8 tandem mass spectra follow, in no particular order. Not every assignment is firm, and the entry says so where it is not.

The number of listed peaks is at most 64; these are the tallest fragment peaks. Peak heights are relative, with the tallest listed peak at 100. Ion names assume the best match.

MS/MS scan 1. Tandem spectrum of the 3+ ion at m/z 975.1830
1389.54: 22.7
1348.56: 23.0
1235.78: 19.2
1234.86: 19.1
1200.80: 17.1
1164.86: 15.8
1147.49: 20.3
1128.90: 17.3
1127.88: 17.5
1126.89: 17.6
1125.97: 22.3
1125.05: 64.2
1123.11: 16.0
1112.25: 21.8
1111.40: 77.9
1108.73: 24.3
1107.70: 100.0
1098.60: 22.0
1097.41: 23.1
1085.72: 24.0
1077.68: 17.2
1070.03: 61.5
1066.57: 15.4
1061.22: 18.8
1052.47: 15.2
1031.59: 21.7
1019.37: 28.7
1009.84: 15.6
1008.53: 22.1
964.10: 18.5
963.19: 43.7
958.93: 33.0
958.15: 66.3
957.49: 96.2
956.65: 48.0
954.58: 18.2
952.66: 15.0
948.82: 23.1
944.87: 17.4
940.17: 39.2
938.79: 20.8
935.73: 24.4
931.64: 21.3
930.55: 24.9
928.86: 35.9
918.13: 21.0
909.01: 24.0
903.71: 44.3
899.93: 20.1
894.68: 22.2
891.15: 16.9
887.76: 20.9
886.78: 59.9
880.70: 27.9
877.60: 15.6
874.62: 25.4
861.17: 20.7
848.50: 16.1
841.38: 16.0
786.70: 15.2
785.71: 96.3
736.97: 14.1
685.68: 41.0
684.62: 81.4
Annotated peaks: y6 = 684.62, y6+i = 685.68, y7 = 785.71, y7+i = 786.70, b8-18 = 877.60, y8 = 886.78, y8+i = 887.76, y19^2 = 909.01, y20^2 = 958.15, b9 = 1008.53, b21^2 = 1019.37, b22^2 = 1070.03, b10 = 1107.70, b10+i = 1108.73, b23-18^2 = 1111.40, b11 = 1164.86, b12 = 1235.78
Suggested sequence: DLYDSETALVGAFAGALTGALTTPLDVIK with an M+1 precursor
Posterior probability: 75%

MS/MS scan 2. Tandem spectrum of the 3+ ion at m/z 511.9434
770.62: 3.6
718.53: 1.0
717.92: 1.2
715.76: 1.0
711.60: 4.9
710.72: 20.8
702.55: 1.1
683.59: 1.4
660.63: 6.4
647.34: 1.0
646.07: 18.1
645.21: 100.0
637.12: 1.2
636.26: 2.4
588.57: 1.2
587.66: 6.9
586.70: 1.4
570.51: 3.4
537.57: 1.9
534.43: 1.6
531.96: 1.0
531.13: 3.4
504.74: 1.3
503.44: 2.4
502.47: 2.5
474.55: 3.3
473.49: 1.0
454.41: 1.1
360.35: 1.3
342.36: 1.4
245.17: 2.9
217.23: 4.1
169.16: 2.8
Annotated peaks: a2 = 217.23, b2 = 245.17, y8^2 = 474.55, y9^2 = 531.13, y10^2 = 587.66, y11^2 = 645.21, y12^2 = 710.72
Suggested sequence: LMDLIVNSLYSHK with an M+1 precursor
Posterior probability: 95%
Calculated mass: 1531.8069 Da; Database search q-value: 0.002

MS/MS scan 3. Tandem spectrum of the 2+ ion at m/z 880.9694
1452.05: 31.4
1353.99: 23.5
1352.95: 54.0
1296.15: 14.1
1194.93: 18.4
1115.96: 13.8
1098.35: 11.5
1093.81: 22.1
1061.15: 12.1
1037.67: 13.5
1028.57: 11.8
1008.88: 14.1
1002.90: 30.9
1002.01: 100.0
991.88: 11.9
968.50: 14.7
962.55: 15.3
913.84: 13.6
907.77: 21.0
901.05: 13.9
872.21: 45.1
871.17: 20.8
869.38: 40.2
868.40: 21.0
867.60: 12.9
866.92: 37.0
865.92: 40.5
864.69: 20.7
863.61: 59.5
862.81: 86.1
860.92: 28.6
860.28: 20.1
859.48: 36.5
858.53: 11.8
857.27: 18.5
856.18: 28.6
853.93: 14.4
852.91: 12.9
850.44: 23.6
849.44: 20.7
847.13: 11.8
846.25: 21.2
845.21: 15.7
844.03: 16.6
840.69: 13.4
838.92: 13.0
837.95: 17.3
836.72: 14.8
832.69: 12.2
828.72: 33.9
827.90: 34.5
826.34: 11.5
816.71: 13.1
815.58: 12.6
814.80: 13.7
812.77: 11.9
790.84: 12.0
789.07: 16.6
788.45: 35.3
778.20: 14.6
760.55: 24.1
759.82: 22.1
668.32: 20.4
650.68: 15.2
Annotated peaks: y6 or b7-18 = 650.68, y16^2 = 832.69, b9-18 = 836.72, precursor-18^2 = 872.21, y8 = 907.77, y10 = 1093.81, y11 = 1194.93, y13 = 1352.95, y13+i = 1353.99, y14 = 1452.05
Suggested sequence: PVLVGTTSVEQSESLSK
Posterior probability: 65%

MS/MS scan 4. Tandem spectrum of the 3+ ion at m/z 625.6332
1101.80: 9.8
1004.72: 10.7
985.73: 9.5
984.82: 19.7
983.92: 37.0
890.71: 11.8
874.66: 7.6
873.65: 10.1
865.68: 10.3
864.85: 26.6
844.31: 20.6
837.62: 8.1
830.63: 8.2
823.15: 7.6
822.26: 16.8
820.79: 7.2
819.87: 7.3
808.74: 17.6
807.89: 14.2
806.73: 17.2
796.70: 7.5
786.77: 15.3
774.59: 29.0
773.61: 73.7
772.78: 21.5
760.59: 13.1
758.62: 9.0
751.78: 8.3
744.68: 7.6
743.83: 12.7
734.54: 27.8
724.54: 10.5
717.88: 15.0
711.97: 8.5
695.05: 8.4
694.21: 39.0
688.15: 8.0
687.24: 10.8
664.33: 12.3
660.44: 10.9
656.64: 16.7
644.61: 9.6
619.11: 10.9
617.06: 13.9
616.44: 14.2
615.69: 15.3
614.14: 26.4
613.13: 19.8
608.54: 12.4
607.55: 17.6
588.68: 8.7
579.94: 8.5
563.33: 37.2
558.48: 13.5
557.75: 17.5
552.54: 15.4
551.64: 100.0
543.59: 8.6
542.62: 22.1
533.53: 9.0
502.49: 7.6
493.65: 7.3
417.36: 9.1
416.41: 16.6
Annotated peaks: y4 = 502.49, y9^2 = 551.64, b9^2 = 557.75, y6 = 760.59, b6 = 773.61, b6+i = 774.59
Suggested sequence: YHFPDLPDEEELEIK with an M+1 precursor
Posterior probability: 98%
Calculated mass: 1872.8782 Da; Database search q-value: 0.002

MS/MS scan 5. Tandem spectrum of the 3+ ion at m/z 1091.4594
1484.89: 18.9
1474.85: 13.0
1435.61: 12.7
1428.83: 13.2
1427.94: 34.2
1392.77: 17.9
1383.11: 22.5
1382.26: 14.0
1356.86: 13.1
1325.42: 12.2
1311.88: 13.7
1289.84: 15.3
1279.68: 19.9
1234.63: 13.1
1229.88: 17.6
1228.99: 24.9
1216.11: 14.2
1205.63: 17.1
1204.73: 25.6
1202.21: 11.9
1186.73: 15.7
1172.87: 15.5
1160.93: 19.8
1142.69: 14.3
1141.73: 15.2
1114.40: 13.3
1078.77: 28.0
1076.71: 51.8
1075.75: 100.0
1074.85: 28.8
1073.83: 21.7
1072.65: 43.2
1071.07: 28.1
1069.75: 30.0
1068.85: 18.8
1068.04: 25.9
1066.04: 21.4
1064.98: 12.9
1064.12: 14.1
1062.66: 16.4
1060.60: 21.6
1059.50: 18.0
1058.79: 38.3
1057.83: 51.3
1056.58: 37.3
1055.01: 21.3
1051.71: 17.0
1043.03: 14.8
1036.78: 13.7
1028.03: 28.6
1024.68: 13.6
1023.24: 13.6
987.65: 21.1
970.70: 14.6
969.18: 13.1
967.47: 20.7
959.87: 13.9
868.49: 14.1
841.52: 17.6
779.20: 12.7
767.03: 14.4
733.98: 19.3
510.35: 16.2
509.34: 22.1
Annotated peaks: y4 = 509.34, b9 = 868.49, b11 = 1056.58, y10 = 1075.75, y10+i = 1076.71, y11 = 1204.73, y11+i = 1205.63, b15 = 1356.86, b31^2 = 1382.26, b16 = 1427.94, b16+i = 1428.83, b17 = 1484.89
Suggested sequence: EAAPEDPASTSGGGEAGPSAGAAEEPPAEATPM(+15.99)DM with an M+1 precursor
Posterior probability: 30%
Other candidates: EAAPEDPASTSGGGEAGPSAGAAEEPPAEATPMDM(+15.99) with an M+1 precursor (30%)
The site of the modification is ambiguous.

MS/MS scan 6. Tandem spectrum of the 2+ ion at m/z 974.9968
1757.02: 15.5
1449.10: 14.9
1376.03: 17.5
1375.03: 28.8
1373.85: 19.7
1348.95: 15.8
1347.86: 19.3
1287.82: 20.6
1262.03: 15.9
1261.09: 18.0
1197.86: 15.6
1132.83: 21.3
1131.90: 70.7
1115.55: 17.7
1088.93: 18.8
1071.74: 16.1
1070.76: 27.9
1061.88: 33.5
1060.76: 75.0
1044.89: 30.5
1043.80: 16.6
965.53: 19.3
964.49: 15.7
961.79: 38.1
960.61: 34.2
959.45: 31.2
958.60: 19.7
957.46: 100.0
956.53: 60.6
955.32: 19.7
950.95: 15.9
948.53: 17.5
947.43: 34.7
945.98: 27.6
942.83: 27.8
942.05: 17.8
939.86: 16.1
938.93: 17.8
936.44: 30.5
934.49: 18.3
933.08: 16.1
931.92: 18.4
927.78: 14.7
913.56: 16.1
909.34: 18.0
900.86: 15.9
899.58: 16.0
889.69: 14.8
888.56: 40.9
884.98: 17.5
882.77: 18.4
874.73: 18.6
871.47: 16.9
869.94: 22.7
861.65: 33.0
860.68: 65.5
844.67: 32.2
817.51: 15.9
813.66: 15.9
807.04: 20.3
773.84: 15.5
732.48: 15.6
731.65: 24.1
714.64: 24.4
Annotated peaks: y6 = 731.65, b8 = 817.51, y7 = 860.68, y7+i = 861.65, y16^2 = 882.77, b9 = 888.56, b9+i = 889.69, y9 = 1060.76, y9+i = 1061.88, b11-18 = 1070.76, b11-18+i = 1071.74, y10 = 1131.90, y10+i = 1132.83, y12 = 1347.86, y12+i = 1348.95, b17-17 = 1757.02
Suggested sequence: ALIDSTSEASLENETIVR with an M+1 precursor
Posterior probability: 99%
Calculated mass: 1946.9797 Da; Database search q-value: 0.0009

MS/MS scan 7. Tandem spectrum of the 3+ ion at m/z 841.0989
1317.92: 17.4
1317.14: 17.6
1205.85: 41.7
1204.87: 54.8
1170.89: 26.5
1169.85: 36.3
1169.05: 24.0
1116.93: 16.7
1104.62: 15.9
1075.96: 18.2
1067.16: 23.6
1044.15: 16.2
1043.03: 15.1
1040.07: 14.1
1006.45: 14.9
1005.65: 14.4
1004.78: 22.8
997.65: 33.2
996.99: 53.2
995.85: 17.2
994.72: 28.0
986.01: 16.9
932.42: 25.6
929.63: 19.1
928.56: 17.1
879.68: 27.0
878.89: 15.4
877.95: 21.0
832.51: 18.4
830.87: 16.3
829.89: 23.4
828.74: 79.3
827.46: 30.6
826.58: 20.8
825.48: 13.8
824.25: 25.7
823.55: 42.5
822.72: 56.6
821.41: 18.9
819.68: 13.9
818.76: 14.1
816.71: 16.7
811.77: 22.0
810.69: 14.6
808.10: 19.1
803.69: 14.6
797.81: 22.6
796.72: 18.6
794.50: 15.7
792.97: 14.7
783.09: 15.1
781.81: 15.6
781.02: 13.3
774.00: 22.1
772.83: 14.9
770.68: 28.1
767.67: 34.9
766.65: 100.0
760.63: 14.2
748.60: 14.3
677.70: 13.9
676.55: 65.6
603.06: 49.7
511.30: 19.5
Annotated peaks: y10^2 = 603.06, y11^2 = 676.55, y6-18 = 748.60, y6 = 766.65, y6+i = 767.67, y7 = 879.68, b9 = 928.56, y16^2 = 932.42, y8 = 994.72, y8+i = 995.85, y17^2 = 996.99, b11 = 1169.85, b11+i = 1170.89, y10 = 1204.87, y10+i = 1205.85
Suggested sequence: DAQTIENGVLQFPIDLPFSPYR with an M+1 precursor
Posterior probability: 85%
Calculated mass: 2519.2696 Da; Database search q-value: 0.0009

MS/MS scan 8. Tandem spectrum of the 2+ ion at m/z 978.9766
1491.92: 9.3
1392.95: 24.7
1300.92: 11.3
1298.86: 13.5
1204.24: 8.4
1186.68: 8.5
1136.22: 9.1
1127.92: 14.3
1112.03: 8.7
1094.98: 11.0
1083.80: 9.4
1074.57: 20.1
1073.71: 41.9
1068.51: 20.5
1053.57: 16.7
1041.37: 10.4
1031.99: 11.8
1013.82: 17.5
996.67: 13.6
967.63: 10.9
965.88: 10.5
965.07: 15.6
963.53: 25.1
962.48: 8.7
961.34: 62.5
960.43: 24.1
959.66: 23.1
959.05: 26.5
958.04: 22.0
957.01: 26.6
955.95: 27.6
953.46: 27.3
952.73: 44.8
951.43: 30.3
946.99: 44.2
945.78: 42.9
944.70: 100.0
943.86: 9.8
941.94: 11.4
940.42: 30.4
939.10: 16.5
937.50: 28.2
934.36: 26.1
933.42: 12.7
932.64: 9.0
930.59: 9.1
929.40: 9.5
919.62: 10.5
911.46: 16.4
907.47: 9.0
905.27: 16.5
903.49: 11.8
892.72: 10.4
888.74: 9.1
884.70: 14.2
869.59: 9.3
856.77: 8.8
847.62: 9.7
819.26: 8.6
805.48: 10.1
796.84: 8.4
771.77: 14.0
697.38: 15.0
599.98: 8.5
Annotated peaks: y8 = 847.62, b8 = 884.70, y9 = 944.70, y9+i = 945.78, b9-17 = 996.67, b9 = 1013.82, y10 = 1073.71, y10+i = 1074.57, y11 = 1186.68, y12 = 1300.92
Suggested sequence: PSEEITNLEPSSPEATQK
Posterior probability: 60%

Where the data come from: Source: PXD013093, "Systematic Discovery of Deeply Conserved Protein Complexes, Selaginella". The sample originates from Selaginella moellendorffii. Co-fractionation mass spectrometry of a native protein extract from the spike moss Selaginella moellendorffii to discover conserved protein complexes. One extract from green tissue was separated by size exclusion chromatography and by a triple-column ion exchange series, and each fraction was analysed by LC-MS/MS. Protease for the digest: trypsin. Spectra from Orbitrap Fusion Lumos. MS2 resolution: low (0.5 m/z tolerance).